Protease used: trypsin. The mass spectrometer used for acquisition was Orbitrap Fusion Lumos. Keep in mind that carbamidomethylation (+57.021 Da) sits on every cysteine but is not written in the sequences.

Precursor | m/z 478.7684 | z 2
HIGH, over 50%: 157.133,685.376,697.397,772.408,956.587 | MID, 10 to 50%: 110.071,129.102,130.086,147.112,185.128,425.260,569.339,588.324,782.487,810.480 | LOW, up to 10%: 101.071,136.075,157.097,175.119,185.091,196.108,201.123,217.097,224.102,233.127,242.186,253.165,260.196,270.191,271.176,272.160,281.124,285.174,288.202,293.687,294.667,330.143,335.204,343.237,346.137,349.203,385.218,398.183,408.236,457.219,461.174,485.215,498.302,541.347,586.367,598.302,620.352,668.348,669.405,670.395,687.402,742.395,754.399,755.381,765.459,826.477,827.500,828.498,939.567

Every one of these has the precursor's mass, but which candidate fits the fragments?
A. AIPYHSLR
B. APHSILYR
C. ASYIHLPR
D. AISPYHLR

D
In terms of matched b and y ions, the counts are 4 for A, 1 for B, 2 for C and 9 for D.

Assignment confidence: secure, 99%
Peak assignments: {"H immonium": 110.071, "Y immonium": 136.075, "SP-28 internal": 157.097, "a2": 157.133, "y1": 175.119, "SP internal": 185.091, "b2": 185.128, "IS internal": 201.123, "y2-18": 270.191, "y2-17": 271.176, "b3": 272.160, "y2": 288.202, "y4(2+)": 294.667, "PYH internal": 398.183, "y3-17": 408.236, "y3": 425.260, "SPYH internal": 485.215, "y4": 588.324, "y5-17": 668.348, "y5": 685.376, "y6-18": 754.399, "y6-17": 755.381, "y6": 772.408}